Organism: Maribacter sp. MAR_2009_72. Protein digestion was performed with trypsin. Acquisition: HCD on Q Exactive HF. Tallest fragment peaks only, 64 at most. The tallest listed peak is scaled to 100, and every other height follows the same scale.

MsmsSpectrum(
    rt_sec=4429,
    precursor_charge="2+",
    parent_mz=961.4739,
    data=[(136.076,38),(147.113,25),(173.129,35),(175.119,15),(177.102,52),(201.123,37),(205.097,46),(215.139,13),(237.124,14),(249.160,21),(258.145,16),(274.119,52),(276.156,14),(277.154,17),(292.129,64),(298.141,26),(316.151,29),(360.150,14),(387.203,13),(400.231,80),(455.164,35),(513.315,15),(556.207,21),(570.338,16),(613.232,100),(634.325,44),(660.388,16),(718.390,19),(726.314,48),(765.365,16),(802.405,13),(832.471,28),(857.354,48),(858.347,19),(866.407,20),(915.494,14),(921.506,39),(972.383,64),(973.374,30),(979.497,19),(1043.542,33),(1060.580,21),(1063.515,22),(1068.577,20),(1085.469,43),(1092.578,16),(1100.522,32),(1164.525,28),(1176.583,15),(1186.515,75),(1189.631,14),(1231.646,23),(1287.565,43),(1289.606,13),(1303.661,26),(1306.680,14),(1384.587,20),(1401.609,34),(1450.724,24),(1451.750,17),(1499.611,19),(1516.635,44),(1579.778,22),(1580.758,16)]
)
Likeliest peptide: GGWTDVDVIITMPSVM[+15.9949]GK (strong)
Modified residues: oxidation on M16; Chemical formula: C84H136N20O27S2; Intensity explained: 10%; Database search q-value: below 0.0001
Fragment assignments: y1 +K = 147.113, y6 = 634.325, y7 +M = 765.365, y8 +T = 866.407, y9 +I = 979.497, y10 +I = 1092.578, y12 +DV = 1306.680, y9-CH4SO = 915.494, y15-H2O++ = 802.405